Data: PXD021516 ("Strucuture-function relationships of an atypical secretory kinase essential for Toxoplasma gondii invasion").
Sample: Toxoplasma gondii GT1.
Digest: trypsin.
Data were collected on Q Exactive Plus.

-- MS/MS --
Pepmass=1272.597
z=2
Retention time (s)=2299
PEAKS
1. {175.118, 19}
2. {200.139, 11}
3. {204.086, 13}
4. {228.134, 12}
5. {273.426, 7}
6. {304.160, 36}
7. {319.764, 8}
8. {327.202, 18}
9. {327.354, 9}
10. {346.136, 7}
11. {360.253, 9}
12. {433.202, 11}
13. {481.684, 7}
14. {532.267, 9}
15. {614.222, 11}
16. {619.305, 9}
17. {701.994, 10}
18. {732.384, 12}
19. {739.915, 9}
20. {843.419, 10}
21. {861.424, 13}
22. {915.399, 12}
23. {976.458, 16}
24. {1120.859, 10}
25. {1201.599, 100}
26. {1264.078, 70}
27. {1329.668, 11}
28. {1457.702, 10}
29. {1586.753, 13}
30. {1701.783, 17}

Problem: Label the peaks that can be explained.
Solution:
175.118  y1 +R
304.160  y2 +E
433.202  y3 +E
532.267  y4 +V
619.305  y5 +S
732.384  y6 +L
861.424  y7 +E
976.458  y8 +D
1201.599  y10 +PK
1329.668  y11 +Q
1457.702  y12 +Q
1586.753  y13 +E
1701.783  y14 +D
228.134  b2 +NL
327.202  b3 +V
200.139  a2
1264.078  precursor-17^2

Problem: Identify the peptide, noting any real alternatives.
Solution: NLVENC(cam)LDEQQPKDELSVEER, probability 99%

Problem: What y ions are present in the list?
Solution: y1, y2, y3, y4, y5, y6, y7, y8, y10, y11, y12, y13 and y14.

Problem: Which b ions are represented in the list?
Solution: b2 and b3.

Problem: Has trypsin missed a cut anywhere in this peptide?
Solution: 1 missed: after K13.